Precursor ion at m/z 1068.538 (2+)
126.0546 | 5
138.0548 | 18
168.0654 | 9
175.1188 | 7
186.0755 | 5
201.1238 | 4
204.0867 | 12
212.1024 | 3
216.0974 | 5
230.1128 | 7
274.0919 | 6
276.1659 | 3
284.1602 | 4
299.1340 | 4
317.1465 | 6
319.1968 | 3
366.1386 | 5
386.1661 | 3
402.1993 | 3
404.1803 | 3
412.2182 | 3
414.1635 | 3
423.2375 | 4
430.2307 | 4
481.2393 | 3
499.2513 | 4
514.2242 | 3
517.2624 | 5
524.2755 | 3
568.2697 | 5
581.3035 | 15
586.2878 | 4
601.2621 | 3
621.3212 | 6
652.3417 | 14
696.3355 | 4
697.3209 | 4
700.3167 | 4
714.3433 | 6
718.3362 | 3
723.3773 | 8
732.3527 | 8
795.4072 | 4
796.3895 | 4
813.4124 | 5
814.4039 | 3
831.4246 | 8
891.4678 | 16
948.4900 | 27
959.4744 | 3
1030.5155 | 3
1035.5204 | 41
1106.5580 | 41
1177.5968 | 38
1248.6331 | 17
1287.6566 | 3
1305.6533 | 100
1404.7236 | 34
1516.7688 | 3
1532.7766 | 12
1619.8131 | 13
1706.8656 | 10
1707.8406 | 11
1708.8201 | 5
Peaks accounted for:
- y1 +R, 175.1188
- y2 +T, 276.1659
- y3 +F, 423.2375
- y5 +GT, 581.3035
- y6 +A, 652.3417
- y7 +A, 723.3773
- y9 +PA, 891.4678
- y10 +G, 948.4900
- y11 +S, 1035.5204
- y12 +A, 1106.5580
- y13 +A, 1177.5968
- y14 +A, 1248.6331
- y15 +G, 1305.6533
- y16 +V, 1404.7236
- y17 +Q, 1532.7766
- y18 +S, 1619.8131
- b2 +LS, 201.1238
- b4 +TQ, 430.2307
- b5 +S, 517.2624
- b7 +SQ, 732.3527
- b8 +V, 831.4246
- b10 +GA, 959.4744
- b11 +A, 1030.5155
- b3-H2O, 284.1602
- b4-H2O, 412.2182
- b5-H2O, 499.2513
- b6-H2O, 586.2878
- b7-H2O, 714.3433
- b8-H2O, 813.4124
- internal TQ-H2O, 212.1024
- internal QS, 216.0974
- internal TQ, 230.1128
- internal STQ-H2O, 299.1340
- internal STQ, 317.1465
- internal SSQV, 402.1993
- internal STQS, 404.1803
Candidates, best first:
  LSTQSSQVGAAASGPAAAGTFTR [99%]
PTMs: none
Calculated monoisotopic mass: 2135.0607 Da
Share of listed intensity explained: 77%
Bond coverage: 18 of 22
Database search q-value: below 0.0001
Precursor neutral mass: 2135.061 Da
Order taken from the database: L1-S2, T3-Q4, P15-A16, G19-T20

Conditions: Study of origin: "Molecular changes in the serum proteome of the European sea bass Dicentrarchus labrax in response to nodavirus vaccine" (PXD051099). This one is from Dicentrarchus labrax. The sample: material: blood serum. The peptides come from proteins digested with trypsin. Tandem mass spectra were obtained on Orbitrap Exploris 480.